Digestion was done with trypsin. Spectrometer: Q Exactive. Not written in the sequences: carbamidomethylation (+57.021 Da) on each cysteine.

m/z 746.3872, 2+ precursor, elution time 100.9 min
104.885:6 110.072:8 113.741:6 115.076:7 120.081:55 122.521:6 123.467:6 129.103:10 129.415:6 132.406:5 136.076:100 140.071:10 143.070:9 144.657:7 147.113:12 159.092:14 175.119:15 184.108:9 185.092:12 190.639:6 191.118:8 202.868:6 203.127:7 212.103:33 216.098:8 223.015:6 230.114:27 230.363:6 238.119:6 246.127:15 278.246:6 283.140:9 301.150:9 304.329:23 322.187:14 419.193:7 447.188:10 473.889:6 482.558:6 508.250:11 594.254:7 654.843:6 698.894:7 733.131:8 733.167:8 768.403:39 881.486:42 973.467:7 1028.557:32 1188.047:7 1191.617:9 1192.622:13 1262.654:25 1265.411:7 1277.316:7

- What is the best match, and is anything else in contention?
  QTAYFIFLGEFR
Conf.: high, 99%

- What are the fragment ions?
  136.08 [Imm-Y], 120.08 [Imm-F], 881.49 [y7+], 768.40 [y6+], 212.10 [b2-H2O+], 1028.56 [y8+], 230.11 [b2+], 1262.65 [y10+], 175.12 [y1+], 322.19 [y2+], 1192.62 [y9+ 13C], 508.25 [y4+], 447.19 [b4-NH3+], 283.14 [b3-H2O+], 301.15 [b3+], 1191.62 [y9+], 594.25 [b5-NH3+]

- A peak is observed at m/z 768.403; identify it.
  It is y6+ at m/z 768.403: the last 6 residues (FLGEFR), charge 1+.

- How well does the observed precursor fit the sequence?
  The error is +2.7 ppm, given a calculated m/z of 746.3852.